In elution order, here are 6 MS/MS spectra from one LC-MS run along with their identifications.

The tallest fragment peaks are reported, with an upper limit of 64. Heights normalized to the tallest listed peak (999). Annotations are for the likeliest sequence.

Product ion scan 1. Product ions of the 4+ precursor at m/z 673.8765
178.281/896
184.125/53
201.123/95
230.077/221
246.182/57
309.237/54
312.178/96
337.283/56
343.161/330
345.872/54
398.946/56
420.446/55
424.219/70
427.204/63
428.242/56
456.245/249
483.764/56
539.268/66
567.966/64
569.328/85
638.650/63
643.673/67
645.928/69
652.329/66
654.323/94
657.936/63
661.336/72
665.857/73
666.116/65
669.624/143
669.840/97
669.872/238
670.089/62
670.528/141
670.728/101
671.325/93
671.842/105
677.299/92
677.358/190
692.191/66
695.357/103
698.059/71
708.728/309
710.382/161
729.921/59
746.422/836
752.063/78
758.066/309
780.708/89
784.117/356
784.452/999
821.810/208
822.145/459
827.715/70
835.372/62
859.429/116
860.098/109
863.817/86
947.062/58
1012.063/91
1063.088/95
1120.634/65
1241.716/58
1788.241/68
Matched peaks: 746.422 y20^3, 822.145 y22^3+i, 784.117 y21^3, 343.161 b3, 708.728 y19^3, 456.245 b4, 669.872 precursor-17^4+i, 230.077 b2, 821.810 y22^3, 669.624 precursor-17^4, 1012.063 y18^2, 569.328 b5, 246.182 y2
Best match: NDLLITSVLSGNRNFEGRIHPLVK - probable
Matched intensity: 37%
Stretches of unproven order: N1-D2, S7-L22, V23-K24

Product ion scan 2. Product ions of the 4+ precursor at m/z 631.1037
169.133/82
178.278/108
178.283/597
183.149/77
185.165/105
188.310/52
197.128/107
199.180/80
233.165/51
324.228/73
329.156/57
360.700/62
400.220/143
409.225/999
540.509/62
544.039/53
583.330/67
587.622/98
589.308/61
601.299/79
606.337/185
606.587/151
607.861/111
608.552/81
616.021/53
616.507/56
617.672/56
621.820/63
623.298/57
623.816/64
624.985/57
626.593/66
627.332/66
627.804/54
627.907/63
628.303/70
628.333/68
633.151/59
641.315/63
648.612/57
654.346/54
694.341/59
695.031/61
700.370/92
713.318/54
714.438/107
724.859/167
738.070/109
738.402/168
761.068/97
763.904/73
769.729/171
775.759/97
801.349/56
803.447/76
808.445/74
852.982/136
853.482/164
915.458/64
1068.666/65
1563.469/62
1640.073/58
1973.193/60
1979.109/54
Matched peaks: 409.225 y7^2, 606.337 y21^4, 738.402 y19^3+i, 853.482 b15^2+i, 606.587 y21^4+i, 400.220 y7-18^2, 852.982 b15^2, 607.861 b11^2, 738.070 y19^3, 197.128 b2, 775.759 y20^3, 700.370 y18^3, 169.133 a2, 324.228 PIL internal, 583.330 y5, 626.593 precursor-18^4, 360.700 y6^2, 624.985 y16^3, 654.346 y11^2
Best match: VPILLLLGEHEVIYDPHSALHR - probable
Matched intensity: 44%
Stretches of unproven order: L7-E11, V12-D15, S18-R22

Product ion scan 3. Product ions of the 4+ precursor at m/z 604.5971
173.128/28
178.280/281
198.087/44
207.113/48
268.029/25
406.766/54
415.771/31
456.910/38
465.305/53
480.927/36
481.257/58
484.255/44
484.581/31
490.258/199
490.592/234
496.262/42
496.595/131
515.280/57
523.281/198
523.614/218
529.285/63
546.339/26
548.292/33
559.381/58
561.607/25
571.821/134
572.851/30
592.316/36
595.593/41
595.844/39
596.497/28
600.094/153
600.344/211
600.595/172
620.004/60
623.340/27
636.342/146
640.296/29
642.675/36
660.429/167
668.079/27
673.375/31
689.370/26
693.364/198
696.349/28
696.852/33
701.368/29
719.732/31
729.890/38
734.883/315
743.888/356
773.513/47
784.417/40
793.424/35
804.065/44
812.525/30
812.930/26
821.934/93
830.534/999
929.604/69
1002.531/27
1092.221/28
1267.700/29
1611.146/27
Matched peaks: 830.534 y8, 743.888 b13^2, 734.883 b13-18^2, 600.344 precursor-17^4, 693.364 b12^2, 600.595 precursor-17^4+i, 660.429 y6, 600.094 precursor-18^4, 636.342 b11^2, 571.821 b10^2, 821.934 b15^2, 929.604 y9, 529.285 b14^3, 559.381 y5, 515.280 b9^2, 406.766 y8-18^2, 465.305 y9^2, 773.513 y7, 496.262 b13^3, 784.417 b14-18^2, 793.424 b14^2, 548.292 b15^3, 415.771 y8^2, 812.525 y8-18, 572.851 y11^2, 812.930 b15-18^2
Best match: KPTVHTAFFLENTVGLTSVLLK - probable
Matched intensity: 60%
Stretches of unproven order: K1-F9, S18-K22

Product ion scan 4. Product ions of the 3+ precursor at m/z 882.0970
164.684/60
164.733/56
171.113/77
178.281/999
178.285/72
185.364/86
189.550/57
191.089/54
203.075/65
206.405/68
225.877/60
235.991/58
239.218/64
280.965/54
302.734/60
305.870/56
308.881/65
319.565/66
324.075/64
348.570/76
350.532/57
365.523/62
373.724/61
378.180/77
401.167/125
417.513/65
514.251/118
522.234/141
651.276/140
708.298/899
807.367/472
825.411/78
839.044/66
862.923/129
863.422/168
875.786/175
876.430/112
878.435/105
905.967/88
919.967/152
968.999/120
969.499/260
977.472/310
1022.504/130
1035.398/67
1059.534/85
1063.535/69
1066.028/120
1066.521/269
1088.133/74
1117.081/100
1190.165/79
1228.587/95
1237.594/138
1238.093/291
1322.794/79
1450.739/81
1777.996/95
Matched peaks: 708.298 y7, 807.367 y8, 977.472 y10, 1238.093 y23^2+i, 1066.521 y20^2+i, 969.499 b18^2+i, 863.422 b16^2+i, 522.234 y5, 651.276 y6, 1237.594 y23^2, 1022.504 y19^2, 862.923 b16^2, 401.167 b4, 968.999 b18^2, 1066.028 y20^2, 514.251 b5, 876.430 precursor-17^3, 1228.587 y23-18^2, 825.411 b15-18^2, 378.180 y3, 171.113 b2
Best match: AVDDLSFDIYKGETLGLVGESGC[+71.0371]GK - probable

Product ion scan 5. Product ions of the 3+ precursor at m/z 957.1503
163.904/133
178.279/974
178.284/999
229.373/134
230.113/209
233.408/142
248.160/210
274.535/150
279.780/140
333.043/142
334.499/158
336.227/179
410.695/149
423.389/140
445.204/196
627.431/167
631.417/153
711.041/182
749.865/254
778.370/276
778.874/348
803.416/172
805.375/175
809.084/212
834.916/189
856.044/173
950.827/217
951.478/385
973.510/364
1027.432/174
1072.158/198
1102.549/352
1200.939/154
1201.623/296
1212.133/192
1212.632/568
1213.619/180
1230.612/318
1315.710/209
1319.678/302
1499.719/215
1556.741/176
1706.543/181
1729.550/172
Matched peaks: 951.478 precursor-17^3, 973.510 b9, 1102.549 b10, 778.874 y13^2+i, 1201.623 b11, 778.370 y13^2, 749.865 y12^2, 248.160 y2, 834.916 y14^2
Best match: AGALREFLDEVLGPNDDITRFEYTK - probable
Matched intensity: 24%
Stretches of unproven order: A1-D9, P14-Y23, T24-K25

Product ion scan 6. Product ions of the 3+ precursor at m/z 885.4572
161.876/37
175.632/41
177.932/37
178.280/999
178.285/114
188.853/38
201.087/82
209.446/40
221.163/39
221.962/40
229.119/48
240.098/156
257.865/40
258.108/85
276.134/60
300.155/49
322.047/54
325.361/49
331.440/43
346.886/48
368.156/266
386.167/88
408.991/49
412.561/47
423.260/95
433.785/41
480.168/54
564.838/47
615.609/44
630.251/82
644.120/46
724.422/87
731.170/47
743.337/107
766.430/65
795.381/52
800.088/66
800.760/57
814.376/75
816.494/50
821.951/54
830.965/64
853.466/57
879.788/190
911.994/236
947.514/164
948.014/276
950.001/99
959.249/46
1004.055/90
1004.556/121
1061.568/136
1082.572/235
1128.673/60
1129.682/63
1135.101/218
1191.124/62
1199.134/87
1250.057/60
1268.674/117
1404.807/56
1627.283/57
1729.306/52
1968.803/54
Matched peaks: 948.014 y16^2+i, 368.156 b3-18, 911.994 y15^2, 1135.101 y19^2, 879.788 precursor-17^3, 947.514 y16^2, 240.098 b2-18, 1061.568 y18^2, 1004.556 y17^2+i, 743.337 b6-18, 1004.055 y17^2, 386.167 b3, 1199.134 y20^2, 258.108 b2, 630.251 b5-18, 814.376 b7-18, 766.430 y13^2, 1129.682 y10+i, 1128.673 y10, 821.951 y14-17^2, 816.494 y7, 300.155 DLA internal, 564.838 y10^2
Best match: EQQFDLAYQQFQAQLTALLDRK - probable
Matched intensity: 44%
Stretches of unproven order: E1-Q2, Y8-Q9, Q10-Q12, A13-L15, T16-K22

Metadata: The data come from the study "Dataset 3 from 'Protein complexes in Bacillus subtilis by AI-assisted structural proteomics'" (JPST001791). Sample source (organism): Bacillus subtilis subsp. subtilis str. 168. The sample: strain: 168; material: cells, soluble proteome; treatment: in-cell crosslinking with DSSO; extract: crosslinked peptides enriched by cation exchange and size exclusion chromatography. For digestion, trypsin was used. Note that the instrument was Orbitrap Fusion Lumos.